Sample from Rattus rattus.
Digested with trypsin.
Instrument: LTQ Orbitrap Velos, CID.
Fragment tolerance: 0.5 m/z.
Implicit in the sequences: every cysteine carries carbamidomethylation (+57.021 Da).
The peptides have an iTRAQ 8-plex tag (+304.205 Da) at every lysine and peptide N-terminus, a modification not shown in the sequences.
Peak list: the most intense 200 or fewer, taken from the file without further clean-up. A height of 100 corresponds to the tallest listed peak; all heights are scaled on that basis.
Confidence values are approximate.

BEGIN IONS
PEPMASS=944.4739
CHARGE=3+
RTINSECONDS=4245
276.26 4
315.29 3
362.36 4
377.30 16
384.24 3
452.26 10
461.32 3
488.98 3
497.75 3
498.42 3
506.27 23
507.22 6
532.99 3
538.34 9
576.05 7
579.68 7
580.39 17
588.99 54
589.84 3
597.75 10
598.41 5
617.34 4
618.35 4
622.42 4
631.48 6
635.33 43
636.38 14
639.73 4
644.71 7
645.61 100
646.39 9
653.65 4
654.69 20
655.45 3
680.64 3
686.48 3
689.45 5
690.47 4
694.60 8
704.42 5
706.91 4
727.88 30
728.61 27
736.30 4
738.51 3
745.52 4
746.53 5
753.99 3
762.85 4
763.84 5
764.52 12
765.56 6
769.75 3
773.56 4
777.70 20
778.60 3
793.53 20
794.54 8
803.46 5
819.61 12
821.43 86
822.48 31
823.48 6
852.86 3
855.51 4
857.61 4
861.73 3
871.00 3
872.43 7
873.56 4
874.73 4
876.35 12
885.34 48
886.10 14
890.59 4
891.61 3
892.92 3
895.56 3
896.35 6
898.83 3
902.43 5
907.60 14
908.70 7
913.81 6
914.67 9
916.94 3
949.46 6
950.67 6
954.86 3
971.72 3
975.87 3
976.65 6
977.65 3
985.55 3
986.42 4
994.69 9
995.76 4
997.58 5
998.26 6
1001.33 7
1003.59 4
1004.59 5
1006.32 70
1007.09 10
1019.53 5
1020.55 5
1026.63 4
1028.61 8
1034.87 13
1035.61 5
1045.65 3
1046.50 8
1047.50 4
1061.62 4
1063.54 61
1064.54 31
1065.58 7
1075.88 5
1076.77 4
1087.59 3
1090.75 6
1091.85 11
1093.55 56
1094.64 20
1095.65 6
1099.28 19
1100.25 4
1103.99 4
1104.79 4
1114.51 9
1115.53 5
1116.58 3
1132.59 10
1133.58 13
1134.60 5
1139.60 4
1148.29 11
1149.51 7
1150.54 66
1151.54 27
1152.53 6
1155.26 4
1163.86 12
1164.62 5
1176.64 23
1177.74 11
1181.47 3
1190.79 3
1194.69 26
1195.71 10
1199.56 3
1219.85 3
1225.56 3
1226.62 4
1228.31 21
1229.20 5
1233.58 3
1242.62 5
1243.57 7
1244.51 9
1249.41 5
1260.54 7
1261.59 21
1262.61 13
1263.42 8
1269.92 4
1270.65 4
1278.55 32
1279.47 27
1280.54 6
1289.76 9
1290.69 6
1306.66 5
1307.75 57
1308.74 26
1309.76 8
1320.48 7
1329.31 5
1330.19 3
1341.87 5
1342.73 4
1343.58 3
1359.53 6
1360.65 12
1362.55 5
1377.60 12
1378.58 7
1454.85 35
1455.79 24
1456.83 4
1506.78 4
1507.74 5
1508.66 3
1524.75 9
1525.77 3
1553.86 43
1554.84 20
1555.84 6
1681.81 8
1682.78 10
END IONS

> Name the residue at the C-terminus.
Arginine, i.e. R.

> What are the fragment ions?
| m/z | ion |
|---|---|
| 276.26 | y2 |
| 377.30 | y3 |
| 506.27 | y4 |
| 635.33 | y5 |
| 764.52 | y6 |
| 821.43 | y7 |
| 949.46 | y8 |
| 1063.54 | y9 |
| 1150.54 | y10 |
| 1278.55 | y11 |
| 1377.60 | y12 |
| 1524.75 | y13 |
| 819.61 | y14^2 |
| 452.26 | b1 |
| 580.39 | b2 |
| 793.53 | b4 |
| 907.60 | b5 |
| 994.69 | b6 |
| 1093.55 | b7 |
| 1194.69 | b8 |
| 1307.75 | b9 |
| 1454.85 | b10 |
| 1553.86 | b11 |
| 777.70 | b11^2 |
| 1681.81 | b12 |
| 885.34 | b13^2 |
| 1006.32 | b15^2 |
| 1034.87 | b16^2 |
| 1099.28 | b17^2 |
| 1163.86 | b18^2 |
| 1228.31 | b19^2 |
| 617.34 | y5-H2O |
| 1046.50 | y9-NH3 |
| 1132.59 | y10-H2O |
| 1133.58 | y10-NH3 |
| 1261.59 | y11-NH3 |
| 1360.65 | y12-NH3 |
| 1176.64 | b8-H2O |
| 1289.76 | b9-H2O |
| 507.22 | y4 iso1 |
| 636.38 | y5 iso1 |
| 765.56 | y6 iso1 |
| 794.54 | b4 iso1 |
| 822.48 | y7 iso1 |
| 908.70 | b5 iso1 |
| 995.76 | b6 iso1 |
| 1047.50 | y9-NH3 iso1 |
| 1064.54 | y9 iso1 |
| 1094.64 | b7 iso1 |
| 1134.60 | y10-NH3 iso1 |
| 1151.54 | y10 iso1 |
| 1177.74 | b8-H2O iso1 |
| 1195.71 | b8 iso1 |
| 1262.61 | y11-NH3 iso1 |
| 1279.47 | y11 iso1 |
| 1308.74 | b9 iso1 |
| 1378.58 | y12 iso1 |
| 1455.79 | b10 iso1 |
| 1525.77 | y13 iso1 |
| 1554.84 | b11 iso1 |
| 1682.78 | b12 iso1 |

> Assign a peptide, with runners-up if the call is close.
FQNVNSVTLFVQSNQGEEETTR
Certainty: 0.99

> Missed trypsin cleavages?
No.